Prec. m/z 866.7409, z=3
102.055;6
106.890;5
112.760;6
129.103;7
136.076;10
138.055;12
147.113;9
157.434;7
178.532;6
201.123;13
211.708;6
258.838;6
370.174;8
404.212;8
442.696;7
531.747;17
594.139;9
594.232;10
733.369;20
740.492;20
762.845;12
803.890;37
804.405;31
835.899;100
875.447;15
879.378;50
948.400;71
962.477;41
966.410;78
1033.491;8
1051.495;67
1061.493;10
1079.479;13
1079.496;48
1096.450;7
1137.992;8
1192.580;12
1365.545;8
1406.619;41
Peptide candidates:
  GTHEHGLM(ox)SIIGGGDSASAAELSGEAK, probability 85%
  something unlisted, probability 15%
Mods: oxidation on M8; Formula: C106H172N32O42S; Bond coverage: 10 of 26
Peak labels:
102.06	E immonium
129.10	y1-H2O
147.11	y1
201.12	y2-NH3
404.21	y4
733.37	y7
804.41	y8
875.45	y9
879.38	b8
948.40	b9-H2O
962.48	y10
966.41	b9
1051.50	a10
1061.49	b10-H2O
1079.50	b10
1192.58	b11
1406.62	y16

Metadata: Organism: Trypanosoma brucei. Experimental condition: material: cells; time: bloodstream form. The digest was prepared with trypsin. These spectra were measured on Q Exactive. The peak lists were processed by MaxQuant, which moves fragments of known charge to their 1+ m/z.